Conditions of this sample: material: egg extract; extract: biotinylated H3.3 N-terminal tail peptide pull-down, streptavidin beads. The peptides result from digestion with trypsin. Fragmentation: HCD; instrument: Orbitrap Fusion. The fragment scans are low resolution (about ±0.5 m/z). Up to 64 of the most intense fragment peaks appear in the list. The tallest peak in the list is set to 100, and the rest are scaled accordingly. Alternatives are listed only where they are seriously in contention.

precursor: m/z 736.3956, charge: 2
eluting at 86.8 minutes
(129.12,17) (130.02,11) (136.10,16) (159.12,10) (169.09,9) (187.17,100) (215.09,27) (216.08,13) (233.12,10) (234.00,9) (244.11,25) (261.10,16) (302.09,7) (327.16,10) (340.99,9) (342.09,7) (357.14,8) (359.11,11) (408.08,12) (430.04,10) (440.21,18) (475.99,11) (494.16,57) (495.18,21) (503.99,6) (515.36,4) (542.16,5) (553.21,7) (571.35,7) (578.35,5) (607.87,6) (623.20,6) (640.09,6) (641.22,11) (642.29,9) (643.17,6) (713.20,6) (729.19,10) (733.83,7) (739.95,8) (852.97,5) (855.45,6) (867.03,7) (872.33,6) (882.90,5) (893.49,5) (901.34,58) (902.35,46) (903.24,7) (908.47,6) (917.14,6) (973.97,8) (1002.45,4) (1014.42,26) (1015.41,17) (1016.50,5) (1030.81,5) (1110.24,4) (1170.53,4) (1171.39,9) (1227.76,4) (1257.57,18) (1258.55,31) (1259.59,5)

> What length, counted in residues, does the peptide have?
Number of residues: 13.

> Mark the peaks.
a2 = 187.17; y7 = 901.34; y4 = 494.16; b2 = 215.09; y8 = 1014.42; y4+i = 495.18; b5-18 = 440.21; y11 = 1257.57; y8+i = 1015.41; immonium Y = 136.10; b4 = 359.11; y5 = 641.22; b4-18 = 340.99; b3 = 302.09; b6-18 = 553.21; b6 = 571.35; y5-18 = 623.20; y10 = 1170.53

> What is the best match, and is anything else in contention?
TISGVIPYFPYSK - very high

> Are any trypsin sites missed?
None were missed.

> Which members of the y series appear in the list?
y4, y5, y7, y8, y10 and y11.

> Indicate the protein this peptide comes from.
Phosphoribosyl pyrophosphate synthase-associated protein 2 (XELAEV_18045507mg, A0A974C0Q0), residues 91 to 103 (not unique: other genes encoding it, 1).